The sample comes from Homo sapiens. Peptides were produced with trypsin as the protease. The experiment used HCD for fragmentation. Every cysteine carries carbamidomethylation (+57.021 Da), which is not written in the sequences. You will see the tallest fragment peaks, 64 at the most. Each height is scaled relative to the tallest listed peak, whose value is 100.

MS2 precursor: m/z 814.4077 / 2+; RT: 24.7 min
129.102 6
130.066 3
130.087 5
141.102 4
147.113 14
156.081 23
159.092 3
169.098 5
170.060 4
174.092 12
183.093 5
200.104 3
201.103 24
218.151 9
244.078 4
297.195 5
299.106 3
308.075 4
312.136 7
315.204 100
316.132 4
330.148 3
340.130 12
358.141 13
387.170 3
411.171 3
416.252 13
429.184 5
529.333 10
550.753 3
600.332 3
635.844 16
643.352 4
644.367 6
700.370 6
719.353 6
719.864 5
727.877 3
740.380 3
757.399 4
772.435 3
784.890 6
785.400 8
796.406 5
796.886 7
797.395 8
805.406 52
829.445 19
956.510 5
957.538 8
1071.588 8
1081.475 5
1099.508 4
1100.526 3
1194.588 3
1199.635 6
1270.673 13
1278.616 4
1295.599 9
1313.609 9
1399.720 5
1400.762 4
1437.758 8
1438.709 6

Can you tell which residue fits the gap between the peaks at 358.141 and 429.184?
They sit 71.043 apart, and that matches alanine (A) (residue mass 71.037).

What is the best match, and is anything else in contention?
1. [Acetyl]-WEAQNKGQDLTPAK (secure)

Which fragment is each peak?
| m/z | ion |
|---|---|
| 129.10 | y1-H2O |
| 130.09 | y1-NH3 |
| 141.10 | PA-CO internal |
| 147.11 | y1 |
| 159.09 | imm W |
| 169.10 | PA internal |
| 200.10 | AQ internal |
| 201.10 | a1 |
| 218.15 | y2 |
| 297.20 | y3-H2O |
| 315.20 | y3 |
| 330.15 | a2 |
| 340.13 | b2-H2O |
| 358.14 | b2 |
| 411.17 | b3-H2O |
| 416.25 | y4 |
| 429.18 | b3 |
| 529.33 | y5 |
| 600.33 | y11²⁺ |
| 635.84 | y12²⁺ |
| 644.37 | y6 |
| 700.37 | y13²⁺ |
| 772.44 | y7 |
| 805.41 | p-H2O²⁺ |
| 829.45 | y8 |
| 957.54 | y9 |
| 1071.59 | y10 |
| 1081.48 | b9-H2O |
| 1199.64 | y11 |
| 1270.67 | y12 |
| 1295.60 | b11-H2O |
| 1313.61 | b11 |
| 1399.72 | y13 |